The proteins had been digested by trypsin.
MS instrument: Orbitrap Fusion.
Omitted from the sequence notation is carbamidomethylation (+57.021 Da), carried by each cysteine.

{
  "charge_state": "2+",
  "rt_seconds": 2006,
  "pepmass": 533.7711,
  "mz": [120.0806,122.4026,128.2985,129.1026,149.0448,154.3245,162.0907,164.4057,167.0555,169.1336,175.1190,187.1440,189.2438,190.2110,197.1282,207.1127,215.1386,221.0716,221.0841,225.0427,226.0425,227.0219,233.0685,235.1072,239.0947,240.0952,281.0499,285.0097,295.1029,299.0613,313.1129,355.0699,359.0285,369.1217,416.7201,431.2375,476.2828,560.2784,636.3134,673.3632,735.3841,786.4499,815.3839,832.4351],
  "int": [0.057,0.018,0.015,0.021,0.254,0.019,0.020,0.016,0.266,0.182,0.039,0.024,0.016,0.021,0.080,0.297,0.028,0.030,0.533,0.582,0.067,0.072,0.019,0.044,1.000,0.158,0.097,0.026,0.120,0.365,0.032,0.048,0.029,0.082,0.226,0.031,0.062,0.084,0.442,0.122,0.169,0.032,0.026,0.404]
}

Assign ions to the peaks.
{"imm(F)": 120.08, "y1": 175.12, "a2": 207.11, "b2": 235.11, "y7 2+": 416.72, "y4": 476.28, "y5": 636.31, "y6": 735.38, "y7": 832.44}

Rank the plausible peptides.
  SFPVCSLTR (almost certain)

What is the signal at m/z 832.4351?
The m/z 832.4351 peak is y7, meaning the last 7 residues (PVCSLTR), charge 1+.

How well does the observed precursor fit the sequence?
Calculated m/z: 533.7711; error: -0.1 ppm.

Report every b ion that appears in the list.
b2.

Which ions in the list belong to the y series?
y1, y4, y5, y6 and y7.